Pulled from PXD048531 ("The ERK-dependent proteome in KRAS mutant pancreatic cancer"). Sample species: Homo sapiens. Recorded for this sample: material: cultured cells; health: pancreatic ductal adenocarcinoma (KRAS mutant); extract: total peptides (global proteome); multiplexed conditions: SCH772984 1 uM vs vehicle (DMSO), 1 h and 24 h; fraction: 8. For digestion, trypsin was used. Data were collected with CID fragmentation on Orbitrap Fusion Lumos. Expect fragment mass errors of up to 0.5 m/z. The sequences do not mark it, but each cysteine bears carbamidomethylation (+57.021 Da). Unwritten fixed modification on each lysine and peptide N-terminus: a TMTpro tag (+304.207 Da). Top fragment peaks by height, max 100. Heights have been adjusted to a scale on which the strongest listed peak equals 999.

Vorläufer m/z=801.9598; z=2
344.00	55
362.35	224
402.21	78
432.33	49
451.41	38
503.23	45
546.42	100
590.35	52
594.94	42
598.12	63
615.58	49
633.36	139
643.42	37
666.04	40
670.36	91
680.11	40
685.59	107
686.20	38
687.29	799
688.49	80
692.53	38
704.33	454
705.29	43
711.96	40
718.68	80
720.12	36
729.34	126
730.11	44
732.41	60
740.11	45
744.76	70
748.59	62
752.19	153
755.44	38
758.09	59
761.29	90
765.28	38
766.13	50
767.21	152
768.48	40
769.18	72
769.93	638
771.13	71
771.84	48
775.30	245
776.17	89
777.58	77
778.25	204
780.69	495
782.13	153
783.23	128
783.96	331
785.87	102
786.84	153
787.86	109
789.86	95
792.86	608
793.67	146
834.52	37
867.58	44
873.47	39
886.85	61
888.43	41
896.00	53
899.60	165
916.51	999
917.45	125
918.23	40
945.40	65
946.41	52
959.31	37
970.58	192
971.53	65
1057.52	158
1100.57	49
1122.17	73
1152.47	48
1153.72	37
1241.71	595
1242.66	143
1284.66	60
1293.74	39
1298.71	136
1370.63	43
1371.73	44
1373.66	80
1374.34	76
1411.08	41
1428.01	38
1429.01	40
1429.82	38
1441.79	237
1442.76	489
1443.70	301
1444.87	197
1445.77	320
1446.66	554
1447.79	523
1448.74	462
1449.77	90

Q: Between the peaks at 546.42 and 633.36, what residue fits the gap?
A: Measured gap 86.94 versus residue mass 87.03: a match to serine (S).

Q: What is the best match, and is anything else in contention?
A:
* GPSSAVLPSALGSR - 99%

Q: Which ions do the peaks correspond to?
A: 362.35 b1 | 432.33 y4 | 503.23 y5 | 546.42 b3 | 590.35 y6 | 633.36 b4 | 670.36 y7-NH3 | 687.29 y7 | 688.49 y7 13C | 704.33 b5 | 705.29 b5 13C | 792.86 precursor-H2O++ | 899.60 y9 | 916.51 b7 | 917.45 b7 13C | 970.58 y10 | 971.53 y10 13C | 1057.52 y11 | 1100.57 b9 | 1241.71 y13 | 1242.66 y13 13C | 1284.66 b11